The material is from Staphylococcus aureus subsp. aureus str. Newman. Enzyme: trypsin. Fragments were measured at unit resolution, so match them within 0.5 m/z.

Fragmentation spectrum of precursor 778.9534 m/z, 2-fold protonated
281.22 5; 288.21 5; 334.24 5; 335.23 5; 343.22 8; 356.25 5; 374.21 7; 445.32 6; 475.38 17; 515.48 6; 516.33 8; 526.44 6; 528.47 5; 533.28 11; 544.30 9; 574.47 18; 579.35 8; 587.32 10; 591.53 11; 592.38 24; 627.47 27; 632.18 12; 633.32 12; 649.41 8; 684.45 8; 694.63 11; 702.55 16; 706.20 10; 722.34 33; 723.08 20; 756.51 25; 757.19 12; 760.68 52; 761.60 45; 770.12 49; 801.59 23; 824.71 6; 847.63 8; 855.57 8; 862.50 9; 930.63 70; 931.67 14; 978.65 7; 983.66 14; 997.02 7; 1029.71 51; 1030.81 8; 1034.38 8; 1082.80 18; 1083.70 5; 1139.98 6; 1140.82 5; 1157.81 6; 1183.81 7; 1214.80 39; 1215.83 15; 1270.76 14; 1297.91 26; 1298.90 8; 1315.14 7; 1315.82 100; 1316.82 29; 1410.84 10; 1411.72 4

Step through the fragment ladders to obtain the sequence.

Precursor (2+) at m/z 778.9534: neutral mass 1555.892 Da.

y series, C-terminal end first, starting from the mass of water plus a proton (19.018):
y(n) 374.21: +355.19 = a gap (residues unknown)
y(n) 475.38: +101.17 = T
y(n) 574.47: +99.09 = V
y(n) 702.55: +128.08 = K/Q
y(n) 801.59: +99.04 = V
y(n) 930.63: +129.04 = E
y(n) 1029.71: +99.08 = V
y(n) 1157.81: +128.10 = K/Q
y(n) 1214.80: +56.99 = G
y(n) 1315.82: +101.02 = T
From the last y ion up to MH+: 241.08 = a gap that fits K/Q + L/I (order open)

The b ladder begins at 1.007 (a proton) and is read from the N-terminus:
b(n) 343.22: +342.21 = a gap that fits R + W (order open)
b(n) 528.47: +185.25 = a gap that fits A + N, or G + K/Q (order open)
b(n) 627.47: +99.00 = V
b(n) 756.51: +129.04 = E
b(n) 855.57: +99.06 = V
b(n) 983.66: +128.09 = K/Q
b(n) 1082.80: +99.14 = V
b(n) 1183.81: +101.01 = T
b(n) 1410.84: +227.03 = a gap that fits A + R, or K/Q + V, or L/I + N (order open)
Gap from the last b ion to MH+ - H2O: 128.05 = K/Q

Putting the steps together: <241.08>TG(K/Q)VEV(K/Q)VT<227.03>(K/Q). This is not a full sequence.

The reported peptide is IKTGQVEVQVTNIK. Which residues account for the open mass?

- IK: calculated 241.179, observed 241.08
- NI: calculated 227.127, observed 227.03
The peptide's calculated mass is 1555.893 Da.

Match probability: 99%
Annotated peaks: 343.22 = b3, 356.25 = y3-H2O, 374.21 = y3, 475.38 = y4, 515.48 = y9++, 528.47 = b5, 574.47 = y5, 579.35 = y10++, 627.47 = b6, 684.45 = y6-H2O, 702.55 = y6, 706.20 = b13++, 722.34 = y13++, 756.51 = b7, 770.12 = prec-H2O++, 801.59 = y7, 855.57 = b8, 930.63 = y8, 931.67 = y8 iso1, 983.66 = b9, 1029.71 = y9, 1030.81 = y9 iso1, 1082.80 = b10, 1083.70 = b10 iso1, 1157.81 = y10, 1183.81 = b11, 1214.80 = y11, 1215.83 = y11 iso1, 1315.82 = y12, 1316.82 = y12 iso1, 1410.84 = b13, 1411.72 = b13 iso1